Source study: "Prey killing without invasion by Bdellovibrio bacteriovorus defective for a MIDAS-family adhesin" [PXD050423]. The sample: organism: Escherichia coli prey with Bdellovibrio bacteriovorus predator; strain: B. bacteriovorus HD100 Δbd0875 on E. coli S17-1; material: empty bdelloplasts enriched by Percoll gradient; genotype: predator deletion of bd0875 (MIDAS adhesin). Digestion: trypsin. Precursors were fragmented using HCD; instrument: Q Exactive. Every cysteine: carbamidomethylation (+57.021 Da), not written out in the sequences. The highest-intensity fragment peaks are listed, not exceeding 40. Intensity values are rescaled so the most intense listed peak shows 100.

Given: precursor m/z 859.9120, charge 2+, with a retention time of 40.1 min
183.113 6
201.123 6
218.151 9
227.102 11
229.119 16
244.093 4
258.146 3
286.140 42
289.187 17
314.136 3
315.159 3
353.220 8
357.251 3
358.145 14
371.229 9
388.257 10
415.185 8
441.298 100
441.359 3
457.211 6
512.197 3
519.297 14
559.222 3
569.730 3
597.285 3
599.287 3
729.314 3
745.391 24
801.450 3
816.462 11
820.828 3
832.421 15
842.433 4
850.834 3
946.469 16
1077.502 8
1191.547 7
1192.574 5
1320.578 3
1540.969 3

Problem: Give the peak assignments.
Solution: 201.123 a2 | 218.151 y2 | 227.102 int PE | 229.119 b2 | 244.093 int EN | 258.146 a3 | 286.140 b3 | 289.187 y3 | 314.136 int SPE | 358.145 int PEM | 371.229 y4-17 | 388.257 y4 | 415.185 int DGLE | 457.211 int PEMV | 519.297 y5 | 599.287 int PEMVAA | 745.391 y7 | 832.421 y8 | 946.469 y9 | 1077.502 y10 | 1191.547 y11

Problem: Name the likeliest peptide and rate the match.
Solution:
1) IDGLENMNSPEMVAAK (99%)

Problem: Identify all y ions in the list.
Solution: y2, y3, y4, y5, y7, y8, y9, y10 and y11.

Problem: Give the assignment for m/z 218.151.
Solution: mz=218.151; ion=y2; description=the last 2 residues (AK), charge 1+

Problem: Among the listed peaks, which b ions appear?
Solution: b2 and b3.

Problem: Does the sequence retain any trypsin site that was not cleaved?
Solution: No.